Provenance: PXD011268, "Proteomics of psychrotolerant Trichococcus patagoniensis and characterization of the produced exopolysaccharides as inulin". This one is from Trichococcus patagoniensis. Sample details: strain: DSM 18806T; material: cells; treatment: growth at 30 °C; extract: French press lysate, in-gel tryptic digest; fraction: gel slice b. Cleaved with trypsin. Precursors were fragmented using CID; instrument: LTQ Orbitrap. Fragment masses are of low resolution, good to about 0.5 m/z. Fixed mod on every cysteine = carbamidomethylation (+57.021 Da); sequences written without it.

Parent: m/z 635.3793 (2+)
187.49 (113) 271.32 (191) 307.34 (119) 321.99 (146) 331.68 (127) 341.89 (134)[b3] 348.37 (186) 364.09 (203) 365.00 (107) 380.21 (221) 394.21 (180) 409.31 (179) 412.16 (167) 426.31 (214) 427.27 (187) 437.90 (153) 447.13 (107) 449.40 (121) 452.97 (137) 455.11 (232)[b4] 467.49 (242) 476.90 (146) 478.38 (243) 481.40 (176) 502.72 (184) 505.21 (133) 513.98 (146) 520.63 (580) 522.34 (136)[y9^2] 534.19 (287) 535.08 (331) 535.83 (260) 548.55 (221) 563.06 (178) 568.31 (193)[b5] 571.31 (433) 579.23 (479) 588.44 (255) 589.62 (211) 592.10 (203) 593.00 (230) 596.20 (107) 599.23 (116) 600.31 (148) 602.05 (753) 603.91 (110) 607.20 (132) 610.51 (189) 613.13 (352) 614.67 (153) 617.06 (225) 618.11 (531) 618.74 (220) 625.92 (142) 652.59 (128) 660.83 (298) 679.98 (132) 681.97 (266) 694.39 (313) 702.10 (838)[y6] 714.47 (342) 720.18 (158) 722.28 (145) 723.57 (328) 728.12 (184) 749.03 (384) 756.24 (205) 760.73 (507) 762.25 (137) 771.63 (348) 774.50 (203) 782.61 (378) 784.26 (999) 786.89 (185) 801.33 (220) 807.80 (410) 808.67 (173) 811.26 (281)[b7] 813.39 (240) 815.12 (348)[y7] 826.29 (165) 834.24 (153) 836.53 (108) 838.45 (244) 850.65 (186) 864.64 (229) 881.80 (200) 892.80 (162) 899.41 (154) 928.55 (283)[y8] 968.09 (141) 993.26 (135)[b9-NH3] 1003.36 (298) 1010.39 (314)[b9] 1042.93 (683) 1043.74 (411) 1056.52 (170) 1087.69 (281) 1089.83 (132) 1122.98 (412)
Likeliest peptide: ILDLINEQALK
Certainty: 0.99
Elemental formula: C57H100N14O18 | Calculated monoisotopic mass: 1268.7340 Da | Mass error: +7.9 ppm | Intensity explained: 12% | Bond coverage: 6 of 10 | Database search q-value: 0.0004 | Species: Trichococcus patagoniensis